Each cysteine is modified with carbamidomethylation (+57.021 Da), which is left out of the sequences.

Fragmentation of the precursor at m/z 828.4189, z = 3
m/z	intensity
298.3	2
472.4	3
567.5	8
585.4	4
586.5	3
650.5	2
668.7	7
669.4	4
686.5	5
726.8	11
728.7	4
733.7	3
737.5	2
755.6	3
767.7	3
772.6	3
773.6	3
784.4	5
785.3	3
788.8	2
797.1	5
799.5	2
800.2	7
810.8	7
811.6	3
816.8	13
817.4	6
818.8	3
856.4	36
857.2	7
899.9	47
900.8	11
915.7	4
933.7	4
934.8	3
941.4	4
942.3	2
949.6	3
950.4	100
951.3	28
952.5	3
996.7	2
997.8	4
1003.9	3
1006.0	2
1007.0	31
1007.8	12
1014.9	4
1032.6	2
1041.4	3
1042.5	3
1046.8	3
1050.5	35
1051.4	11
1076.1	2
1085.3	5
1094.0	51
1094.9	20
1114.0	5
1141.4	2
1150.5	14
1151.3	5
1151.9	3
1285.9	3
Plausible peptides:
1) SPLSSITSGSDGGYQLSLFEGKPR - near certain, 99%
Chemical formula: C108H171N29O38
Precursor mass error: +0.4 ppm
Share of listed intensity explained: 57%
Bond coverage: 10 of 23
Protein's organism: Selaginella moellendorffii
Peak annotations: 950.4 = y18(2+), 1094.0 = y21(2+), 899.9 = y17(2+), 856.4 = y16(2+), 1050.5 = y20(2+), 1007.0 = y19(2+), 1150.5 = y22(2+), 726.8 = y13(2+), 686.5 = b7, 585.4 = b6, 933.7 = y8, 1042.5 = b21(2+), 1032.6 = b11, 298.3 = b3

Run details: The sample material stems from Selaginella moellendorffii. Protein cleavage by trypsin. Instrument for these spectra: Orbitrap Fusion Lumos. The fragment scans are low resolution (about ±0.5 m/z).